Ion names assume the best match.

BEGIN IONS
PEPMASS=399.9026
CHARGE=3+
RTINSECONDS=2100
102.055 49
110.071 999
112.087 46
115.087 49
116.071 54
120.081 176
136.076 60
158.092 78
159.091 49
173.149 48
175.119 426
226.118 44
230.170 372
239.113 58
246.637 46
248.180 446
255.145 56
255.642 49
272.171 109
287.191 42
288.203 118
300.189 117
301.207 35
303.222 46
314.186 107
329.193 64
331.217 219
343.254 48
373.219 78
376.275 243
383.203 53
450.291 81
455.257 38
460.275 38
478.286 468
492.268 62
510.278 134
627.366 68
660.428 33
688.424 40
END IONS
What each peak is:
110.071 imm. H
112.087 imm. R-NH3
120.081 imm. F
158.092 y1-NH3
175.119 y1
230.170 intact tag
239.113 int. HT
246.637 y4-H2O²⁺
255.145 y2-NH3
255.642 y4²⁺
272.171 y2
303.222 a1
331.217 b1
373.219 y3
450.291 a2
460.275 b2-H2O
478.286 b2
492.268 y4-H2O
510.278 y4
660.428 a4
688.424 b4
Interpretation: [TMT6plex]-TFPIHTPR (prob. 99%)
Molecular formula: C53[13C]4H89N14[15N]O13; Monoisotopic mass: 1196.6869 Da; Precursor error: -0.8 ppm; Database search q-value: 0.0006; Neutral mass: 1196.686 Da

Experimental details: Digested with trypsin. Instrument: Q Exactive; fragmentation: HCD.